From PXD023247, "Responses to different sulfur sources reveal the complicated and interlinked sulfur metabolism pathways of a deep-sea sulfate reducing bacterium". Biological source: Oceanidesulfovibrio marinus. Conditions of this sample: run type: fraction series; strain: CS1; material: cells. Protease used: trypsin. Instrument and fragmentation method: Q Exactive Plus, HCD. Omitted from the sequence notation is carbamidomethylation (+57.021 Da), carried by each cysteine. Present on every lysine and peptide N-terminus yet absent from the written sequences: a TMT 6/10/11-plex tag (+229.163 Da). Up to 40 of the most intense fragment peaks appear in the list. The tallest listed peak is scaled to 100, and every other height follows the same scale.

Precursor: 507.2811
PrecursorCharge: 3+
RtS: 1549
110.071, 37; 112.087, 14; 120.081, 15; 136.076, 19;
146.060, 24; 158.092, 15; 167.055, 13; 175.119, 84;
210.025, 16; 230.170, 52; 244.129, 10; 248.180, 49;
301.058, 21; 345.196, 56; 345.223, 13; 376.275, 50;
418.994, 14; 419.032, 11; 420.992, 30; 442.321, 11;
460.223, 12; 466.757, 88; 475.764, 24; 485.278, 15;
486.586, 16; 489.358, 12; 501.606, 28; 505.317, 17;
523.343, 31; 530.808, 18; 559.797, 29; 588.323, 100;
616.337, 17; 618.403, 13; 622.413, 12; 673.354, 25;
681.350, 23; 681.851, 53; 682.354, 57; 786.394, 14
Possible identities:
- N[+0.9840]DKDWLNR	98%
Mods: deamidation on N1
Formula: C61[13C]8H108N16[15N]2O20
Matched intensity: 46%
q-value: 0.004
Neutral mass: 1518.821 Da
Stretches of unproven order: K3-D4
Peaks accounted for: 112.087 -> R-NH3 immonium, 158.092 -> y1-NH3+, 175.119 -> y1+, 230.170 -> cleaved tag, 345.196 -> b1+, 460.223 -> b2+, 466.757 -> b4++, 501.606 -> prec-NH3+++, 530.808 -> y6++, 559.797 -> b5++, 588.323 -> y4+, 616.337 -> b6++, 673.354 -> b7++